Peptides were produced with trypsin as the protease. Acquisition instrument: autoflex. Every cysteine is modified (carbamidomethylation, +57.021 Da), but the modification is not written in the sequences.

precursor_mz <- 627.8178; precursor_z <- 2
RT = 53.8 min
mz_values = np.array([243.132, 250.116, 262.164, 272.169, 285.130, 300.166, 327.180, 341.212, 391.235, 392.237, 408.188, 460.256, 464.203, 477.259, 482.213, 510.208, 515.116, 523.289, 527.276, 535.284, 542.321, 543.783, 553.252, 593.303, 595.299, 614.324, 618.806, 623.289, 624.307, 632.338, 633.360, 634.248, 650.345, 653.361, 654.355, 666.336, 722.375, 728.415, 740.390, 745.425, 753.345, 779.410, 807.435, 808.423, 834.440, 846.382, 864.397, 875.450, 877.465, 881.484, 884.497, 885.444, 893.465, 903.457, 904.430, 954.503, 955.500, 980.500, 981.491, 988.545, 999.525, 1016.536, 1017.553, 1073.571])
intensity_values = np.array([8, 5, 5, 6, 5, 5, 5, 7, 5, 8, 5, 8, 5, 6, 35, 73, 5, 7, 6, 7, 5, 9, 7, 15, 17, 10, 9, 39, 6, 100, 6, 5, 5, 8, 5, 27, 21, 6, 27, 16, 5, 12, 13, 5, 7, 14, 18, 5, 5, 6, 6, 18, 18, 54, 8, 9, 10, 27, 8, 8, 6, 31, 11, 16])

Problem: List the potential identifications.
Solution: KNEPLASYLGY (0.98)

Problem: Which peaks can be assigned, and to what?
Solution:
m/z 327.180: b6 2+
m/z 618.806: precursor-H2O 2+
m/z 653.361: b6
m/z 722.375: b7-H2O
m/z 740.390: b7
m/z 885.444: b8-H2O
m/z 903.457: b8
m/z 988.545: a9
m/z 999.525: b9-NH3
m/z 1016.536: b9
m/z 1073.571: b10